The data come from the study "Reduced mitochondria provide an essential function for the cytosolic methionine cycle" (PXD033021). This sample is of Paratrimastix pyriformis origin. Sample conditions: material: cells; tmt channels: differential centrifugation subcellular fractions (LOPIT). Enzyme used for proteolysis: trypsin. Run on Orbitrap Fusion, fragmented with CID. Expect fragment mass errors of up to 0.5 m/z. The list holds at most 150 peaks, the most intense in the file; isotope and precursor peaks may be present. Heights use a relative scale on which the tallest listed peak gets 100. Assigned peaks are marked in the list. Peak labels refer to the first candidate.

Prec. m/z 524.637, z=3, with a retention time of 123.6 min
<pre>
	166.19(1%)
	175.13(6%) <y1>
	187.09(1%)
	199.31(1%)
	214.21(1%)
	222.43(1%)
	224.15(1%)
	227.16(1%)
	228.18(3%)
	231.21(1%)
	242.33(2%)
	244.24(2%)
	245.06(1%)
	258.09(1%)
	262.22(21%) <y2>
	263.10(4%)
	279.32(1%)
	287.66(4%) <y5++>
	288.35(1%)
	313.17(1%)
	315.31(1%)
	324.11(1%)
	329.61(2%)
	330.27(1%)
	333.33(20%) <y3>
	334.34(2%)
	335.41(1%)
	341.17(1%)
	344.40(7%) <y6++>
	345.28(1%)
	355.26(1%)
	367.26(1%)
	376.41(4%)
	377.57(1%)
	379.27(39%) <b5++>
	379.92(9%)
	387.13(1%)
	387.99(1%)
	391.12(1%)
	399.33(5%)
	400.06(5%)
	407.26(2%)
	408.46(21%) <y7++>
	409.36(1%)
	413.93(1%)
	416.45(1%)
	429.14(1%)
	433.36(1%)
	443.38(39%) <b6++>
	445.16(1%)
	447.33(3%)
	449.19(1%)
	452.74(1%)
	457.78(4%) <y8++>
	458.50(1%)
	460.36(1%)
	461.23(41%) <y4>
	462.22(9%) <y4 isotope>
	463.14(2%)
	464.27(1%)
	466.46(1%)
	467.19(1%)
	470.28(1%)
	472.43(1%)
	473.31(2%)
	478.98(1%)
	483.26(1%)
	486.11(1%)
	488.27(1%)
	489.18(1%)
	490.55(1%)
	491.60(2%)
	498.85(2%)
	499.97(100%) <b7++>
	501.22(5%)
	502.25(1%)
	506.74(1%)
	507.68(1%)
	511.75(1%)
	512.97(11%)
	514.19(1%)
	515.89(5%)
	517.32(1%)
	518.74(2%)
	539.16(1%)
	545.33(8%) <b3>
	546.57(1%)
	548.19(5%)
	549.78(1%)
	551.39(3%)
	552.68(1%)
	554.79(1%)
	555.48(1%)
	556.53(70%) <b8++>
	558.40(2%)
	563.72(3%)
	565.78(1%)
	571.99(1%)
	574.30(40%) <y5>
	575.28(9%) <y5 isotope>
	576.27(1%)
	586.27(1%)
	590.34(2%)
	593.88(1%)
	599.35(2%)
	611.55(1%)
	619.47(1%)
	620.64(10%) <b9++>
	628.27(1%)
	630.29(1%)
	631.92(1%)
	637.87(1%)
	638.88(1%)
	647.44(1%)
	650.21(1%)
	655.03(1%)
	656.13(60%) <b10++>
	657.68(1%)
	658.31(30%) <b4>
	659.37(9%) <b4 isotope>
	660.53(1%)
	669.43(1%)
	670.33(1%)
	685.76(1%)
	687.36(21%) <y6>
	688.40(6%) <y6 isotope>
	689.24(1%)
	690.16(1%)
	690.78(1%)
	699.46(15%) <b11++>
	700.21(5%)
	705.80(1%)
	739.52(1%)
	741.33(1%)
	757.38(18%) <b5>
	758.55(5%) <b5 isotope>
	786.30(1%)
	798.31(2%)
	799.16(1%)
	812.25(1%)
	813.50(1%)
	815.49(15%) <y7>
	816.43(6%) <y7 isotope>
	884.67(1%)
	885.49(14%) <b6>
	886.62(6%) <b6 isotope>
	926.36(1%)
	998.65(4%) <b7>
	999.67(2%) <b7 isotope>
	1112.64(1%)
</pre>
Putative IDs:
1. [TMT6plex]-DAELVQLLQASR (99%)
Modifications: a TMT 6/10/11-plex tag on the N-terminus
Cleavages seen: 9 of 11
Species: Paratrimastix pyriformis
Precursor neutral mass: 1570.889 Da
Order taken from the database: D1-E3